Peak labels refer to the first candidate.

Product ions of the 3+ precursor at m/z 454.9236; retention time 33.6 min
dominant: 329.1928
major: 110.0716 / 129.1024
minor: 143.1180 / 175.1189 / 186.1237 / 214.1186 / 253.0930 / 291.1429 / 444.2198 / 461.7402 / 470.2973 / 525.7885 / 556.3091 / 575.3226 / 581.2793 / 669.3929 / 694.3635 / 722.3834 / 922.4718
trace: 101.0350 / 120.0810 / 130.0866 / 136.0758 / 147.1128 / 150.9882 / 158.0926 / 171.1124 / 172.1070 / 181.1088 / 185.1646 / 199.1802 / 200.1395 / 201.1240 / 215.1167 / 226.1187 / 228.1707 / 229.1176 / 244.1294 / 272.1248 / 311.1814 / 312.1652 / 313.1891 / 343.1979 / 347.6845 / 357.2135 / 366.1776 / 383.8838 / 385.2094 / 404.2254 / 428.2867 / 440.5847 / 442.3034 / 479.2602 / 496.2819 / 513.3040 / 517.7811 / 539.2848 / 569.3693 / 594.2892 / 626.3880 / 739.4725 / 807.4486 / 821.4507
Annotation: 175.12 = y1, 329.19 = y3, 444.22 = y4, 581.28 = y5, 291.14 = y5(2+), 694.36 = y6, 347.68 = y6(2+), 807.45 = y7, 404.23 = y7(2+), 922.47 = y8, 461.74 = y8(2+), 525.79 = y9(2+), 575.32 = y10(2+), 383.88 = y10(3+), 101.04 = b1, 214.12 = b2, 313.19 = b3, 556.31 = b5, 669.39 = b6, 517.78 = b9(2+), 158.09 = y1-NH3, 215.12 = y2-NH3, 311.18 = y3-H2O, 312.17 = y3-NH3, 539.28 = b5-NH3, 186.12 = a2, 201.12 = DI-CO internal, 228.17 = VK internal, 229.12 = DI internal, 244.13 = KD internal, 253.09 = HD internal, 343.20 = VKD internal, 357.21 = KDI internal, 366.18 = IHD internal, 470.30 = KDII internal, 479.26 = DIIH internal, 110.07 = immonium H
Top candidate: [Carbamyl]-GIVKDIIHDPGR 0.85
Elemental formula: C59H99N19O18
Calculated mass: 1361.7415 Da
Error: +5.4 ppm
Bonds covered: 10 of 11
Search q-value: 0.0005
Order not fixed by the main ion series: P10-G11

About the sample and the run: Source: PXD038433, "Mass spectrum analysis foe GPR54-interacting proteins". The sample material stems from Mus musculus. The study asks how the GPCR Gpr54, activated by kisspeptin-10 (Kp-10), controls Src kinase activity in osteoclasts. Gpr54 was immunoprecipitated from RAW264.7 macrophage lysates with or without 20 minutes of Kp-10 treatment, and co-precipitated proteins, especially phosphatases, were identified by label-free mass spectrometry. Experimental condition: strain: RAW264.7; material: macrophage cell line whole-cell lysate; time: 20 minutes; extract: anti-Gpr54 immunoprecipitation, on-bead tryptic digest. Cleaved with trypsin. MS2 spectra: HCD, acquired on Q Exactive.